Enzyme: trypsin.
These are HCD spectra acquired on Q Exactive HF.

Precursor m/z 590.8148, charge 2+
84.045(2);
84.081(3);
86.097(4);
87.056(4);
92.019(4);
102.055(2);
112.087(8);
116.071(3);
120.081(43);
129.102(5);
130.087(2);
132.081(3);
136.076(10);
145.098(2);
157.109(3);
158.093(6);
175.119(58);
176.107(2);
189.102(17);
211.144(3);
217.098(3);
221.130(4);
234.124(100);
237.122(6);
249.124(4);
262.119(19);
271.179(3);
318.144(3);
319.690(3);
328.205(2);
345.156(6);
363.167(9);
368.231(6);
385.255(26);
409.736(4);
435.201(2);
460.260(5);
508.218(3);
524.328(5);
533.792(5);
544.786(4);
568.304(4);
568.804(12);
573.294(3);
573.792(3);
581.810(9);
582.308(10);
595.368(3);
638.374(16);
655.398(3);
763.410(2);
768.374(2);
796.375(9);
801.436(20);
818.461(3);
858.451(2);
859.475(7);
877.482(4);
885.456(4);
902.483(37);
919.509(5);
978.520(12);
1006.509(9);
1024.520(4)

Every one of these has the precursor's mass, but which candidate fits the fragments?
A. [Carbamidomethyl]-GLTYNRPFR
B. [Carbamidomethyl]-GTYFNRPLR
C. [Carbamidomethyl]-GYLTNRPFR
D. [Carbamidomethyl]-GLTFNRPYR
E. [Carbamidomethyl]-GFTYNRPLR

E - [Carbamidomethyl]-GFTYNRPLR.

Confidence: strong
Fragment ions: y1 at 175.119, y3 at 385.255, y4^2+ at 271.179, y5 at 655.398, y5^2+ at 328.205, y6 at 818.461, y6^2+ at 409.736, y7 at 919.509, y7^2+ at 460.260, y8^2+ at 533.792, b2 at 262.119, b3 at 363.167, b6 at 796.375, b8 at 1006.509, y1-H2O at 157.109, y1-NH3 at 158.093, y3-NH3 at 368.231, y4-NH3 at 524.328, y5-NH3 at 638.374, y5-NH3^2+ at 319.690, y6-NH3 at 801.436, y7-NH3 at 902.483, b3-H2O at 345.156, b4-H2O at 508.218, a1 at 87.056, a2 at 234.124, a6 at 768.374, a8 at 978.520, precursor-H2O^2+ at 581.810, precursor-NH3^2+ at 582.308, int(PL) at 211.144, int(FT-CO) at 221.130, int(FT) at 249.124, imm(L/I) at 86.097, imm(R-NH3) at 112.087, imm(F) at 120.081, imm(Y) at 136.076